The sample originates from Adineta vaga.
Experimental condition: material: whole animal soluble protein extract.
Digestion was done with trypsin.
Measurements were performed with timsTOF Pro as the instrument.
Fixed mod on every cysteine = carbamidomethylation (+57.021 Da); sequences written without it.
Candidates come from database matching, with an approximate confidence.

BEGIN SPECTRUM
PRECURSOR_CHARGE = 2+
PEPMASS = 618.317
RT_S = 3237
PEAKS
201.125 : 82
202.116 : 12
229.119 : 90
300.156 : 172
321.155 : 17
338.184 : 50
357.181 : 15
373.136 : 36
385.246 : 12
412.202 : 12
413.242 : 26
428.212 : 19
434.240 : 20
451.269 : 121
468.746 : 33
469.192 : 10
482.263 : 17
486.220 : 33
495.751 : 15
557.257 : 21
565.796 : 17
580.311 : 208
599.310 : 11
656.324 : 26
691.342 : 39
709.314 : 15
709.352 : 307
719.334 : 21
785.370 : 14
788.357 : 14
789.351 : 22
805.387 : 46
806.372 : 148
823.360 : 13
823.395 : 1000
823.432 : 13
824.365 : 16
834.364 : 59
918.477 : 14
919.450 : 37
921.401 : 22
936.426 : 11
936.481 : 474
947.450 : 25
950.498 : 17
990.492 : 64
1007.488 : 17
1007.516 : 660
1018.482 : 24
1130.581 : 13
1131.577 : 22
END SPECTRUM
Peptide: DIALNEELYR - confident, 99%
Mods: none
Intensity explained: 90%
What each peak is: y6 at 823.395 | y8 at 1007.516 | y7 at 936.481 | y5 at 709.352 | y4 at 580.311 | b3 at 300.156 | y6-17 at 806.372 | y3 at 451.269 | b2 at 229.119 | a2 at 201.125 | y8-17 at 990.492 | y2 at 338.184 | y6-18 at 805.387 | y5-18 at 691.342 | y7-17 at 919.450 | int(NEE) at 373.136 | y7^2 at 468.746 | int(LNEE) at 486.220 | b6 at 656.324 | b4 at 413.242 | y3-17 at 434.240 | int(ALNE) at 428.212 | y2-17 at 321.155 | y8-17^2 at 495.751 | int(LNE) at 357.181 | b7 at 785.370 | y7-18 at 918.477 | y6^2 at 412.202 | a4 at 385.246